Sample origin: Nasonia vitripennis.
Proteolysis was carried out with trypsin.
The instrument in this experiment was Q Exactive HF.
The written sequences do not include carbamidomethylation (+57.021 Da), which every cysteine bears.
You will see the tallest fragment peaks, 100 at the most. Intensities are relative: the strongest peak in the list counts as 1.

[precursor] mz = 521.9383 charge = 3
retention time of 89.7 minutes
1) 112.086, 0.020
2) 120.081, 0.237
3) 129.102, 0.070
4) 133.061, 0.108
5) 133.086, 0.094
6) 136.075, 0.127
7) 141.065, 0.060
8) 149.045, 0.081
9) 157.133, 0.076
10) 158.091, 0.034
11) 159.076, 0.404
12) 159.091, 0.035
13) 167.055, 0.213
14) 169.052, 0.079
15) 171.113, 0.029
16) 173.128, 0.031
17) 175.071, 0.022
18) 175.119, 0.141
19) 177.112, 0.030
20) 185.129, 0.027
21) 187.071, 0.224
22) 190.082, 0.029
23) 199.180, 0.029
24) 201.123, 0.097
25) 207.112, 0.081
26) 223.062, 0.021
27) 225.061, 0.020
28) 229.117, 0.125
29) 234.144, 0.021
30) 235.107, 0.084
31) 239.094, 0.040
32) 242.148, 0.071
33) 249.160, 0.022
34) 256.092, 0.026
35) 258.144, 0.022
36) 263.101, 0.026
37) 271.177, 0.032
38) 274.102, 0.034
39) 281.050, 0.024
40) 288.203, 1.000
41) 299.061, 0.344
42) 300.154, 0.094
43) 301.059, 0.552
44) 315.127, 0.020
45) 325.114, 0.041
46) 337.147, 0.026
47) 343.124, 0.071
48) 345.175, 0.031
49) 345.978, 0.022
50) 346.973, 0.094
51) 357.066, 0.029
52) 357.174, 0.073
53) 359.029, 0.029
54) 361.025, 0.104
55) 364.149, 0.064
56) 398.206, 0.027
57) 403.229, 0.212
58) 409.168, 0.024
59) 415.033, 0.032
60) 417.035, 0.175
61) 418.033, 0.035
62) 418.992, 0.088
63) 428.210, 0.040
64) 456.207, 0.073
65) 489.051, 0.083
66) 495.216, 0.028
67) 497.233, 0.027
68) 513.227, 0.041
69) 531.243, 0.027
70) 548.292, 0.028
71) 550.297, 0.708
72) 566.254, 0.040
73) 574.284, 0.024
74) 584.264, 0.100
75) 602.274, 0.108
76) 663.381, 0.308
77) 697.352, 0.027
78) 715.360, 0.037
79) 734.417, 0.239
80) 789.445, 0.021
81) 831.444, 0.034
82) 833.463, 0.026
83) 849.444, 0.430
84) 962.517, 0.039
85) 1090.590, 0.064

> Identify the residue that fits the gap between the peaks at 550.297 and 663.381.
Observed 113.084, residue mass 113.084, matched to leucine or isoleucine (L/I).

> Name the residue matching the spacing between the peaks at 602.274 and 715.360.
Spacing 113.086 -> leucine or isoleucine (L/I), residue mass 113.084.

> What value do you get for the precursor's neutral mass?
1562.793 Da, found by subtracting 1.00728 from the m/z and multiplying the difference by 3.

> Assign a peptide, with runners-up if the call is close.
DASSLGAIDAIFDLR
ID confidence: 99%
Also possible: none close

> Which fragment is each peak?
112.086  immonium R-NH3
120.081  immonium F
157.133  int AI-CO
158.091  y1-NH3
159.076  a2
171.113  int LG
173.128  int SL-CO
175.071  int SS
175.119  y1
185.129  int AI
187.071  b2
201.123  int SL
229.117  int ID
235.107  int FD-CO
242.148  int LGA
256.092  b3-H2O
258.144  int SLG
263.101  int FD
271.177  y2-NH3
274.102  b3
288.203  y2
300.154  int AID
343.124  b4-H2O
345.175  int SSLG
357.174  int GAID
403.229  y3
456.207  b5-H2O
513.227  b6-H2O
531.243  b6
550.297  y4
574.284  a7
584.264  b7-H2O
602.274  b7
663.381  y5
697.352  b8-H2O
715.360  b8
734.417  y6
849.444  y7
1090.590  y10

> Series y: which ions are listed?
y1, y2, y3, y4, y5, y6, y7 and y10.